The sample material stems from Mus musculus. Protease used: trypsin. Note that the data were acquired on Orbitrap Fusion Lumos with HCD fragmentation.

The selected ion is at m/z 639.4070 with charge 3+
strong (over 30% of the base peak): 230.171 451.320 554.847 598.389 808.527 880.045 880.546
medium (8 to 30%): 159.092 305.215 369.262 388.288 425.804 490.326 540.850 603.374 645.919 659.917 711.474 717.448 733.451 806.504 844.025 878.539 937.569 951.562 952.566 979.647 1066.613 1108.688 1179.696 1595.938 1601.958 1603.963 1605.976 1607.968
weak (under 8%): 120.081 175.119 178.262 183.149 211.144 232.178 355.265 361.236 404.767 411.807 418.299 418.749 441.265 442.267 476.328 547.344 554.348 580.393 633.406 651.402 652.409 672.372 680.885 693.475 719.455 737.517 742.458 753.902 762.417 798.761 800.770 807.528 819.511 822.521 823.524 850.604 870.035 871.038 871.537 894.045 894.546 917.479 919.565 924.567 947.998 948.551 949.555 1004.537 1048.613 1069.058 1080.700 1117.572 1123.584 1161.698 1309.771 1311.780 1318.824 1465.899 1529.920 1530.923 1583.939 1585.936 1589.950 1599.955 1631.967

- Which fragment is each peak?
  808.527 is y4, 554.847 is b4^2, 598.389 is y2, 451.320 is y1, 490.326 is b3^2, 659.917 is b6^2, 369.262 is b1^2, 603.374 is b5^2, 1108.688 is b4, 305.215 is intact tag, 937.569 is y5, 1179.696 is y7, 733.451 is b7^2, 425.804 is b2^2, 1066.613 is y6, 979.647 is b3, 711.474 is y3, 737.517 is b1, 919.565 is y5-H2O, 633.406 is parent-H2O^3, 651.402 is b6-NH3^2, 1318.824 is b6, 1080.700 is a4, 120.081 is imm F, 850.604 is b2, 404.767 is y4^2, 1465.899 is b7

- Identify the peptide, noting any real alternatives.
  #1 [+304.2071]-K[+304.2071]IEEPLFK[+304.2071], secure, 99%

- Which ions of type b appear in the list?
  b1, b2, b3, b4, b5, b6 and b7.